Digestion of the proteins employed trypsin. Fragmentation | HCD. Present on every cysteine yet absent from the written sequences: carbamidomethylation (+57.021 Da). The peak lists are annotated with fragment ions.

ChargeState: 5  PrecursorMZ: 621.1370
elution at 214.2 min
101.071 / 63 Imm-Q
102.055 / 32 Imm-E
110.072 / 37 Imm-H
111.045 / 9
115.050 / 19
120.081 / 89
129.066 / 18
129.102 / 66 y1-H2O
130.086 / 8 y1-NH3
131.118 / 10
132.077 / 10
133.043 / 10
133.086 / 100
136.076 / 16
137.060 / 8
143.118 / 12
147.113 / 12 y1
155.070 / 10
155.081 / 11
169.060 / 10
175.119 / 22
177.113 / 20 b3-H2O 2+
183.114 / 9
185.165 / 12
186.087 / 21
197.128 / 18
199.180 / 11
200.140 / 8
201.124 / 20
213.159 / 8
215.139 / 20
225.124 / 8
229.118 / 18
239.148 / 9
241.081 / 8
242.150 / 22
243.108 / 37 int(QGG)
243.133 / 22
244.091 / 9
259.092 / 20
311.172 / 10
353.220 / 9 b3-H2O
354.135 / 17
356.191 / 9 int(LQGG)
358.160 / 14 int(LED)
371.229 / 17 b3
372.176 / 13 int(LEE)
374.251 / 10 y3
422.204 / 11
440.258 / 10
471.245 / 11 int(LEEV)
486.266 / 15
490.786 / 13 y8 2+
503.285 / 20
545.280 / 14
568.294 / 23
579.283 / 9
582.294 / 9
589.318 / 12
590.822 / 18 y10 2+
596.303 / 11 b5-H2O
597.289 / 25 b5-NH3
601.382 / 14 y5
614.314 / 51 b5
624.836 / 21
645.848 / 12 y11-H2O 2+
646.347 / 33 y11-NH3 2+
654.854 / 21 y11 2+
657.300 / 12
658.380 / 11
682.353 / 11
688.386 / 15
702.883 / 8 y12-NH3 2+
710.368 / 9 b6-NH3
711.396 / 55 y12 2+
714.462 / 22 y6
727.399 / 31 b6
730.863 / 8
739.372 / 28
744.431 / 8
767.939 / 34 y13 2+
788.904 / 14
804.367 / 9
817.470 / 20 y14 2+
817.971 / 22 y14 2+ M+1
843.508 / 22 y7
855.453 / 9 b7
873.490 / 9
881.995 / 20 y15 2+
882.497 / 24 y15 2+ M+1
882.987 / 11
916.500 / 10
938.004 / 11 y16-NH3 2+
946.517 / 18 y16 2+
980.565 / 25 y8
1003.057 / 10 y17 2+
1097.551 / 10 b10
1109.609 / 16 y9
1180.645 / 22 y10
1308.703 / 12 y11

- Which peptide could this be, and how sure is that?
  KLEDQLQGGQLEEVILQAEHELNLARK (very high, 99%)

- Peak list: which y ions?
  y1, y3, y5, y6, y7, y8, y9, y10, y11, y12, y13, y14, y15, y16 and y17.